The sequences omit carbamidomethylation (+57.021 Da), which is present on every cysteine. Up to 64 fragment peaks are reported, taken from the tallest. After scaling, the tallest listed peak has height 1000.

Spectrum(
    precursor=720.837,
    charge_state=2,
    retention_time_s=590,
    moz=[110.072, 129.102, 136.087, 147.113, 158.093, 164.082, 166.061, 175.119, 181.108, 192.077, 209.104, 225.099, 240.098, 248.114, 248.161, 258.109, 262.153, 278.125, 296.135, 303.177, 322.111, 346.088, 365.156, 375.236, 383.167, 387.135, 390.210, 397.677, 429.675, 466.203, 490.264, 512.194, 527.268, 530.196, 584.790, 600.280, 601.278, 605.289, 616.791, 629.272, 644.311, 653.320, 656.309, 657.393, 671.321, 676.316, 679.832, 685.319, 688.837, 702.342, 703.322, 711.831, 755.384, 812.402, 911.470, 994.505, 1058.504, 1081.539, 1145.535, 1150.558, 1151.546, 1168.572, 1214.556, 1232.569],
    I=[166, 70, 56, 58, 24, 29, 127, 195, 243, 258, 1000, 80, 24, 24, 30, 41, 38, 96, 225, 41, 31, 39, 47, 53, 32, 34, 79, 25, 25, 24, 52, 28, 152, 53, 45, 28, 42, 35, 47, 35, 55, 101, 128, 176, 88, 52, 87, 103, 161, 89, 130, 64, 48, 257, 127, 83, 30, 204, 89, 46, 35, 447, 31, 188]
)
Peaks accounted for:
y1: 175.119
y2: 303.177
y3: 390.210
y4: 527.268
y5: 656.309
y6: 755.384
y7: 812.402
y8: 911.470
y9: 1058.504
y10: 1145.535
y11: 1232.569
y11²⁺: 616.791
y12²⁺: 685.319
b2: 209.104
b3: 296.135
b4: 383.167
b6: 629.272
y1-NH3: 158.093
y9-CH4SO: 994.505
y10-CH4SO: 1081.539
y11-CH4SO: 1168.572
y11-H2O: 1214.556
y11-CH4SO²⁺: 584.790
y12-CH4SO²⁺: 653.320
y12-H2O²⁺: 676.316
b3-H2O: 278.125
b4-H2O: 365.156
b5-CH4SO: 466.203
b5-H2O: 512.194
a2: 181.108
a6: 601.278
p-CH4SO²⁺: 688.837
p-H2O²⁺: 711.831
internal HS: 225.099
imm H: 110.072
Suggested sequence: AHSSM(+15.99)VGVEHSQR
P(correct): 0.99
Modified residues: oxidation on M5
Matched intensity: 72%
Backbone bonds with an ion: 12 of 12
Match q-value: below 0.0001
Measured neutral mass: 1439.659 Da

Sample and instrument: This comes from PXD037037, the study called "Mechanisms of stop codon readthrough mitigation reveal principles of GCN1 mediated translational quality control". The study covers Caenorhabditis elegans and Homo sapiens. The digestion used trypsin. The instrument in this experiment was Q Exactive HF; ions were fragmented by HCD.